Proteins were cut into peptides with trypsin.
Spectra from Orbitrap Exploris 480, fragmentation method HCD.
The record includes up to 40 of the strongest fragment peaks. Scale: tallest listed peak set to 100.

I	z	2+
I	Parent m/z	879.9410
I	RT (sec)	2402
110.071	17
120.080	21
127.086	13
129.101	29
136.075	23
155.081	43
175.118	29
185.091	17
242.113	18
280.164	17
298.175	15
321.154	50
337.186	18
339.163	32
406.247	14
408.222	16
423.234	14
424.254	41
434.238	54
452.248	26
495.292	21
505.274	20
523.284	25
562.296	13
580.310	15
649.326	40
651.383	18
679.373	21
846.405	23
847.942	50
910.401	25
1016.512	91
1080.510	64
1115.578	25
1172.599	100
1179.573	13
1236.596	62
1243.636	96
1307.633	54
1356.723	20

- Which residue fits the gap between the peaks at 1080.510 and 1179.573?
  Gap: 99.063 | Match: valine (V) | Residue mass: 99.068

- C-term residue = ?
  R (arginine).

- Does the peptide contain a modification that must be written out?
  Yes. On the peptide: oxidation on M12.

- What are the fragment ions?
  1172.60 y11-64, 1243.64 y12-64, 1016.51 y9-64, 1080.51 y9, 1236.60 y11, 1307.63 y12, 434.24 b5-18, 321.15 b4-18, 847.94 p-64(2+), 155.08 b2, 424.25 a5, 649.33 y5, 339.16 b4, 175.12 y1, 452.25 b5, 910.40 y7, 523.28 b6, 1115.58 y10-64, 846.41 y7-64, 679.37 b8, 495.29 a6, 120.08 imm F, 505.27 b6-18, 1356.72 y13-64, 651.38 a8, 242.11 int(GPS), 185.09 int(PS), 280.16 int(PSL-18), 298.18 int(PSL), 580.31 b7, 423.23 y3, 127.09 a2, 1179.57 y10, 562.30 b7-18

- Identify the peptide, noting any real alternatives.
  PGPSLAGVGINM(+15.99)PEFTR
How sure: 99%
Other candidates: none found

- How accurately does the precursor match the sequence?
  Taking 879.9458 as the calculated m/z, the error equals -5.5 ppm.

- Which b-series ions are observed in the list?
  b2, b4, b5, b6, b7 and b8.

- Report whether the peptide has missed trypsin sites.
  Missed cleavages: none.